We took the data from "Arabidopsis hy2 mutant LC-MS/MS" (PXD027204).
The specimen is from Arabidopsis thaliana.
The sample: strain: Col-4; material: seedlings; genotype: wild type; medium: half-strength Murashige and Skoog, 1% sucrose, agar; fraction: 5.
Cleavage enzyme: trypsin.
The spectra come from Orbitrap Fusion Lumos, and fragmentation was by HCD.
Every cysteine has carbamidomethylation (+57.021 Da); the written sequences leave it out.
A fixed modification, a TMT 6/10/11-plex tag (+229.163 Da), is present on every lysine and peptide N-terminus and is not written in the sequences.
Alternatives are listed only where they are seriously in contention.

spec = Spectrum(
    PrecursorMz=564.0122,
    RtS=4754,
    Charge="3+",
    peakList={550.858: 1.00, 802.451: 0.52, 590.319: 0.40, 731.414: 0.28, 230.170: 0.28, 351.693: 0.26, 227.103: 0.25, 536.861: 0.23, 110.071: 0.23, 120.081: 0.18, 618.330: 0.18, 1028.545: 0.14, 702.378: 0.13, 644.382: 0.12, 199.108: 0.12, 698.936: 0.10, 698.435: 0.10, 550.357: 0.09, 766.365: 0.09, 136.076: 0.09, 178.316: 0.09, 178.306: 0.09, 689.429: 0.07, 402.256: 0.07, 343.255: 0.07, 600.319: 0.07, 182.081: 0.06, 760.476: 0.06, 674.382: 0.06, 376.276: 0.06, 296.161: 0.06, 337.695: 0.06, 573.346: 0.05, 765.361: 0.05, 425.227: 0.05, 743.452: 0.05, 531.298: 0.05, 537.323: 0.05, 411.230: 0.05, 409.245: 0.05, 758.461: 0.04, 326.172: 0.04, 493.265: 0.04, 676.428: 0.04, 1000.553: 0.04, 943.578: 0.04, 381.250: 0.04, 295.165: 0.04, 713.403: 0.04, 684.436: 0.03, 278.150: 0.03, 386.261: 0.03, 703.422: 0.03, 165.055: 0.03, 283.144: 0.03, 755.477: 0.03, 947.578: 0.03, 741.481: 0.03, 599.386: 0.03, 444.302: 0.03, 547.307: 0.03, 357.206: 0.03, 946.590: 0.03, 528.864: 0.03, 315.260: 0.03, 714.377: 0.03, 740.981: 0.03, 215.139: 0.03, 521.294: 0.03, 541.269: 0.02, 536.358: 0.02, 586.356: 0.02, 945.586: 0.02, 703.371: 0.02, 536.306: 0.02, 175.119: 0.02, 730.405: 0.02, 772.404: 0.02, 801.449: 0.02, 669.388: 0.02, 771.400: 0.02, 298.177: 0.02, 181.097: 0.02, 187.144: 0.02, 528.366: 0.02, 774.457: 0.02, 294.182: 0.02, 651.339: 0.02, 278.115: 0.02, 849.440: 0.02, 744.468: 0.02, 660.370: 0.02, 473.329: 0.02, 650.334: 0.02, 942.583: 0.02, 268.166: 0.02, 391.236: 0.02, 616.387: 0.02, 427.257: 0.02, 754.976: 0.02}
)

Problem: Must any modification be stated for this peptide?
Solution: No, none.

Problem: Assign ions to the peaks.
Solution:
136.076  imm Y
182.081  y1
230.170  tag ion
278.150  int PPT-H2O
295.165  y2
296.161  int PPT
315.260  a1
343.255  b1
409.245  int PPTL
444.302  b2
493.265  y4
550.858  b6²⁺
573.346  b3
590.319  y5
599.386  b7²⁺
616.387  a4
644.382  b4
689.429  b9-H2O²⁺
698.435  b9²⁺
698.936  b9²⁺ iso1
743.452  b5
754.976  b10²⁺
947.578  y6

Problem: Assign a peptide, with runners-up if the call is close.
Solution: ITEAVKPPTLY
How sure: confident

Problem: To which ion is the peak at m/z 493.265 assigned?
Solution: The peak at m/z 493.265 is y4: the last 4 residues (PTLY), charge 1+.

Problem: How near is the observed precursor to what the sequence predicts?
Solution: The computed m/z is 564.0112; the error is therefore +1.7 ppm.